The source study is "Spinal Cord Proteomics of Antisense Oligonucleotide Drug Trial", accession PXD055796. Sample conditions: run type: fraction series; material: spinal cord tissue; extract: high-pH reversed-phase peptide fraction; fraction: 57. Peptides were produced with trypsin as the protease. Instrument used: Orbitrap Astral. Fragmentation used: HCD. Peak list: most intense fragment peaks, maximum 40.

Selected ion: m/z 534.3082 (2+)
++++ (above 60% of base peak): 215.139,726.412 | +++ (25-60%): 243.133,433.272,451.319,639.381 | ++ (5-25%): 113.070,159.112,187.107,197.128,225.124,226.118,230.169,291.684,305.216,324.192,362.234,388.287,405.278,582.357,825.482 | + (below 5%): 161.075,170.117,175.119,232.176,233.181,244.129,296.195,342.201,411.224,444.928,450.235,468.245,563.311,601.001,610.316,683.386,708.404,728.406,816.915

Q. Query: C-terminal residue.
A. That is lysine (K).

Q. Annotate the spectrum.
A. 215.139 a2; 726.412 y4; 451.319 y1; 243.133 b2; 639.381 y3; 582.357 y2; 825.482 y5; 324.192 b3-18; 225.124 b2-18; 187.107 int(VS); 305.216 tag ion; 159.112 int(VS-28); 226.118 int(VSG-18); 244.129 int(VSG); 708.404 y4-18; 342.201 b3; 468.245 b5-18; 411.224 b4-18

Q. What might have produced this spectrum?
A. EIVSGMK[TMTpro]
Probability: 99%

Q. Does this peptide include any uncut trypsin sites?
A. No.

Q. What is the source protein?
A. Rho GDP-dissociation inhibitor 1 (ARHGDIA, P52565), residues 121 to 127.

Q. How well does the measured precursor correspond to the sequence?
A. The calculated value is m/z 534.3081, and the resulting error is +0.1 ppm.